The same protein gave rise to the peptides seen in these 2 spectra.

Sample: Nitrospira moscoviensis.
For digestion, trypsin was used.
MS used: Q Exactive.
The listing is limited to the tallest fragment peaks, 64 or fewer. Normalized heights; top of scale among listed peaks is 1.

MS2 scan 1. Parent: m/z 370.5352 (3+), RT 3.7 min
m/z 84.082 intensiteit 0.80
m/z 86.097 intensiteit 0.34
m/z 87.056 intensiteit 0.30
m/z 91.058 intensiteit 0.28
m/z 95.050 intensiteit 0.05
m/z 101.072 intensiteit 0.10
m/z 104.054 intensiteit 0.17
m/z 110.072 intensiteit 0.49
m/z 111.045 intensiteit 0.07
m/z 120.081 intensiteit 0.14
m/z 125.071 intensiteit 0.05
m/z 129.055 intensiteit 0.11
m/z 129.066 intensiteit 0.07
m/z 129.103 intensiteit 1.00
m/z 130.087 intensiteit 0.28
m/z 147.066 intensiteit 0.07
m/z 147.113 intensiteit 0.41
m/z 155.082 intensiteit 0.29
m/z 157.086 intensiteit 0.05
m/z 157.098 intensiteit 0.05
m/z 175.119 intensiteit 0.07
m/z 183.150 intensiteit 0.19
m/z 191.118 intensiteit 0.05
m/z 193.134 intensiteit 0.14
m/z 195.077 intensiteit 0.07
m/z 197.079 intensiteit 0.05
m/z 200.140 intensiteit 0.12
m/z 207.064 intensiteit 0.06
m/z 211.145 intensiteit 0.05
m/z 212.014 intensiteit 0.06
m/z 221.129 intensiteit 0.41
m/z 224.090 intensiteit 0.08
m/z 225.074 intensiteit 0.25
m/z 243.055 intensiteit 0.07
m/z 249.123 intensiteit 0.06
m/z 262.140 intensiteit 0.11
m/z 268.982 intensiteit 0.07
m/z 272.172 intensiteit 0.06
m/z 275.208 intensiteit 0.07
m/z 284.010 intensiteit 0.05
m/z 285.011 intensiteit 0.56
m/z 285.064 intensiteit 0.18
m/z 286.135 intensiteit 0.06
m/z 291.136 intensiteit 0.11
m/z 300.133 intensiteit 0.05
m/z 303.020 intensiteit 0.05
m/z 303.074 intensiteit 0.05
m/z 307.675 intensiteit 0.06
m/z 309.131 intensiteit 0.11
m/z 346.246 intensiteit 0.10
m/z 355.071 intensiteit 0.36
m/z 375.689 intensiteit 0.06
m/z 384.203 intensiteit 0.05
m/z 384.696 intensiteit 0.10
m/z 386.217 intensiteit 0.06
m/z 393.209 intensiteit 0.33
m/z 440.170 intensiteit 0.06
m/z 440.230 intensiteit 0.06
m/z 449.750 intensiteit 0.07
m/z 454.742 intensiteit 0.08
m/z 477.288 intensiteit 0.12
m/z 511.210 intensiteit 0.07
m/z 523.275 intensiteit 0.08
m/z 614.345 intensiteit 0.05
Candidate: NPLGNHMAKK (prob. 99%)
Explained peaks: Imm-K-NH3 at 84.082 | Imm-L/I at 86.097 | a1+ at 87.056 | Imm-M at 104.054 | Imm-H at 110.072 | y1-H2O+ at 129.103 | y1-NH3+ at 130.087 | y1+ at 147.113 | b2-NH3+ at 195.077 | y2+ at 275.208 | y5++ at 307.675 | internal GNH at 309.131 | y3+ at 346.246 | y7-NH3++ at 384.696 | y7++ at 393.209 | internal GNHM at 440.170 | y8++ at 449.750 | y4+ at 477.288 | y5+ at 614.345

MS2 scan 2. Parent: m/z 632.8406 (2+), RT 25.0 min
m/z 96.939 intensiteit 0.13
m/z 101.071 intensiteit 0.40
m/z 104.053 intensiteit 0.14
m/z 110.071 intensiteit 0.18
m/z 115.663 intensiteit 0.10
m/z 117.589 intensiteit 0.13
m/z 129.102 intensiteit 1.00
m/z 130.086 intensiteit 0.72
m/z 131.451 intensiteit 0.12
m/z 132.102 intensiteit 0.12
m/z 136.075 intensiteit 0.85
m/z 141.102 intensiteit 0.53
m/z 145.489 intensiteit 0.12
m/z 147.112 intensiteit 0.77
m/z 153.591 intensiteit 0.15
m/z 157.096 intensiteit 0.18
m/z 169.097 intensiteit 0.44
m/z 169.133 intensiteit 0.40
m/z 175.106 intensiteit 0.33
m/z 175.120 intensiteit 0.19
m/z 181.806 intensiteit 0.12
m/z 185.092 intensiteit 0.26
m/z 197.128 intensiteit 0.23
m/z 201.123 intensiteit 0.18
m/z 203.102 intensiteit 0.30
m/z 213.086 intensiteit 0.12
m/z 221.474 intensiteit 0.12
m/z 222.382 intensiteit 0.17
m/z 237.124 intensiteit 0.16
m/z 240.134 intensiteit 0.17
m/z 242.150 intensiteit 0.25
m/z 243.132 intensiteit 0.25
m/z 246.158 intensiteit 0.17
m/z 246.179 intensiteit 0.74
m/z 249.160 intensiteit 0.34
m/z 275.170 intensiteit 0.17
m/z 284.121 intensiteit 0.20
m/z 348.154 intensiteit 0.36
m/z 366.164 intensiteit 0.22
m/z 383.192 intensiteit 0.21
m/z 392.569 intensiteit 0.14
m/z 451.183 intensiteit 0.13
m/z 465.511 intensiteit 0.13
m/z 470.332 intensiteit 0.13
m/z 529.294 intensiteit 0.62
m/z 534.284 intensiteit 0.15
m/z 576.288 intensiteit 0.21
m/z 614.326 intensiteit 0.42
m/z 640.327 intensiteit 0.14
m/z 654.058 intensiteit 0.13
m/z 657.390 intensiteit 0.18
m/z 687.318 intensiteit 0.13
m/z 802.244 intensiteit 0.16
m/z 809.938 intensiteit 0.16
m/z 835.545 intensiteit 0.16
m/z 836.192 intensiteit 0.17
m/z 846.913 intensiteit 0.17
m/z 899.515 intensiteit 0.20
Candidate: TTYLEKPADVK (prob. 99%)
Explained peaks: y1-H2O+ at 129.102 | y1-NH3+ at 130.086 | Imm-Y at 136.075 | y1+ at 147.112 | a2+ at 175.106 | b2-H2O+ at 185.092 | b2+ at 203.102 | y2+ at 246.179 | internal PAD at 284.121 | b3-H2O+ at 348.154 | b3+ at 366.164 | internal PADV at 383.192 | y5+ at 529.294 | y6+ at 657.390 | y8+ at 899.515

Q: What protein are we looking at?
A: Large ribosomal subunit protein uL13 (rplM, A0A0K2GC42).

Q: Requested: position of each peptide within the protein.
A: TTYLEKPADVK (2-12), NPLGNHMAKK (112-121).

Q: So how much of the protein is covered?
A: Coverage by residue: 21 of 142 (15%).